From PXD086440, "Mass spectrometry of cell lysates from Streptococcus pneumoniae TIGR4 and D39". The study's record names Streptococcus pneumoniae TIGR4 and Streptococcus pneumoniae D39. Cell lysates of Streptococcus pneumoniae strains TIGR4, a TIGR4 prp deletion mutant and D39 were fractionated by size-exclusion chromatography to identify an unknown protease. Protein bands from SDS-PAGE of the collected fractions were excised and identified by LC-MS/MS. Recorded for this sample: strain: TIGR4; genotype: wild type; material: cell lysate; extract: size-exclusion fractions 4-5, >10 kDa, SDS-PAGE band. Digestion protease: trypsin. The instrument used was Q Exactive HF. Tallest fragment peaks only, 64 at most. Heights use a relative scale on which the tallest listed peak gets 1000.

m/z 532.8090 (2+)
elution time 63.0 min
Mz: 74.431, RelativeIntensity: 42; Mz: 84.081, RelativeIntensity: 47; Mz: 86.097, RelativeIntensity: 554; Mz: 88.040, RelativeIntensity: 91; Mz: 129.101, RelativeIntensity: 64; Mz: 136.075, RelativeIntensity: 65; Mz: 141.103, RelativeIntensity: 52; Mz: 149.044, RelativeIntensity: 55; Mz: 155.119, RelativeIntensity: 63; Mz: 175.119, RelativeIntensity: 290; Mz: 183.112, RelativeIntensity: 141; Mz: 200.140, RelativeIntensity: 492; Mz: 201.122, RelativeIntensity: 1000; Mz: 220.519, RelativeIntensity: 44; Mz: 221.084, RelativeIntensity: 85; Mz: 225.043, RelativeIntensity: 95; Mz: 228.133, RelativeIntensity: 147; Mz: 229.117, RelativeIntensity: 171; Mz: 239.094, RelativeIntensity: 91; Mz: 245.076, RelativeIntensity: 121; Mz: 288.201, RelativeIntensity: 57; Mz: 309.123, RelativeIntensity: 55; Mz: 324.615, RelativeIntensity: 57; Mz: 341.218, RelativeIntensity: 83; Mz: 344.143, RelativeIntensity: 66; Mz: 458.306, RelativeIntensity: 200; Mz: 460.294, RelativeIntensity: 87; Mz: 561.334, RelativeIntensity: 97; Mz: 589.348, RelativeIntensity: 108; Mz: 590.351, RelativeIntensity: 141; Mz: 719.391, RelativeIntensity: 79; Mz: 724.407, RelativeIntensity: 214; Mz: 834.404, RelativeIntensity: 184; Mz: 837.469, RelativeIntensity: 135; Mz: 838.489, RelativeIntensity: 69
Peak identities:
175.119	y1 +R
460.294	y4 +AIT
561.334	y5 +T
724.407	y6 +Y
837.469	y7 +I
228.133	b2 +NL
341.218	b3 +I
200.140	a2
86.097	L/I immonium
136.075	Y immonium
Top hit: NLIYTAITR - secure
Modifications: none | Precursor mass error: +0.8 ppm | Cleavages seen: 5 of 8 | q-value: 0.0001 | Organism: Streptococcus pneumoniae | Order not fixed by the main ion series: N1-L2, A6-T8